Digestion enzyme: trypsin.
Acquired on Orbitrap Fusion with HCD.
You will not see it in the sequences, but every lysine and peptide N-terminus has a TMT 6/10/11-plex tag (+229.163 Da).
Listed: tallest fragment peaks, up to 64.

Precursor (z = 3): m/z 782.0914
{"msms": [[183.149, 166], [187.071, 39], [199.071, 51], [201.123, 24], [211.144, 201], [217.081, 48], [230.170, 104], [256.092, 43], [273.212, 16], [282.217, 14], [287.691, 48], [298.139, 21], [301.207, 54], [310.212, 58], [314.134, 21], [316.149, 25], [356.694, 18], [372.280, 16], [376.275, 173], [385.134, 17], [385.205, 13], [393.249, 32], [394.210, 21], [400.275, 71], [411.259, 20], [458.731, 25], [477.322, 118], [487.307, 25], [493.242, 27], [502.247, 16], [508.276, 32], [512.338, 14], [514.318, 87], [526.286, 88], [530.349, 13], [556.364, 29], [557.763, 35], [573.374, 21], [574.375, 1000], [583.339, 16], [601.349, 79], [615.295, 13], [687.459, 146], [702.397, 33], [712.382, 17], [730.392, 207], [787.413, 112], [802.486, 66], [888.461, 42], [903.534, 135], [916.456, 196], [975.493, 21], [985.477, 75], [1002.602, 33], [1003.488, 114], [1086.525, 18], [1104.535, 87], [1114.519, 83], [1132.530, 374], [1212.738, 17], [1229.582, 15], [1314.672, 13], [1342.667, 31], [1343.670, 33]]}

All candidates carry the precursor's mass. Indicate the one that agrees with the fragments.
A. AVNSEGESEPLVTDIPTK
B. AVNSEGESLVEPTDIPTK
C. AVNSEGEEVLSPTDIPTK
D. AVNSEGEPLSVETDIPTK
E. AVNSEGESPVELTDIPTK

A.

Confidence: secure, 99%
Labelled peaks: 574.375 y3, 1132.530 b9, 730.392 b5, 211.144 int(PL), 916.456 b7, 376.275 y1, 183.149 int(PL-CO), 687.459 y4, 903.534 y6, 477.322 y2, 1003.488 b8, 787.413 b6, 230.170 whole tag, 526.286 int(PLVTD), 514.318 b3, 1104.535 a9, 1114.519 b9-H2O, 601.349 b4, 985.477 b8-H2O, 400.275 b2, 802.486 y5, 310.212 int(PLV), 301.207 b1, 199.071 int(SE-H2O), 217.081 int(SE), 287.691 y3^2, 888.461 a7, 187.071 int(EG), 1343.670 b11+i, 702.397 a5, 1002.602 y7, 1342.667 b11, 556.364 y3-H2O, 316.149 int(VTD), 201.123 int(VT), 298.139 int(VTD-H2O), 975.493 a8, 314.134 int(SEP), 411.259 int(PLVT), 1212.738 y9, 712.382 b5-H2O, 583.339 b4-H2O, 273.212 a1, 372.280 a2, 1229.582 b10, 1314.672 a11